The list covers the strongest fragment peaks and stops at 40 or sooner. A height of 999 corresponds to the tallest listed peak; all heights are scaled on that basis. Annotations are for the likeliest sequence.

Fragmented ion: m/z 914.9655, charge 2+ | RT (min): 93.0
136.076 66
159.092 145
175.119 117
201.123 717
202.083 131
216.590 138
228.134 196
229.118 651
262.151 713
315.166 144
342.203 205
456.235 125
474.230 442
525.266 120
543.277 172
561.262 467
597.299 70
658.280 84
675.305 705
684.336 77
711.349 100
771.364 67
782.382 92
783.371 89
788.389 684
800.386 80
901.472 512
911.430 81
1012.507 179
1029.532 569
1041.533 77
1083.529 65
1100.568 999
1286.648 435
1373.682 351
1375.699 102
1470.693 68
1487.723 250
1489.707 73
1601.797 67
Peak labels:
y1 +R 175.119
y2 +S 262.151
y4 +PD 474.230
y5 +S 561.262
y6 +N 675.305
y7 +L 788.389
y8 +L 901.472
y9 +Q 1029.532
y10 +A 1100.568
y11 +W 1286.648
y12 +S 1373.682
y13 +N 1487.723
b2 +DI 229.118
b3 +L 342.203
b5 +NS 543.277
b7 +WA 800.386
b9 +QL 1041.533
y6-NH3 658.280
y7-NH3 771.364
y9-NH3 1012.507
y13-NH3 1470.693
b5-H2O 525.266
b6-H2O 711.349
b7-H2O 782.382
b7-NH3 783.371
b8-NH3 911.430
a2 201.123
NS internal 202.083
LN internal 228.134
LNS internal 315.166
imm. W 159.092
Match: DILNSWAQLLNSPDSR
Confidence in the match: secure
Modifications: none | Formula: C79H125N23O27 | Calculated mass: 1827.9115 Da | Error: +2.7 ppm | Bonds covered: 13 of 15 | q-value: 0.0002 | Neutral mass: 1827.916 Da | Residues whose order the peaks leave open: D1-I2, P13-D14

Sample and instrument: Proteolytic enzyme: trypsin. Spectra from Q Exactive HF-X, fragmentation method HCD.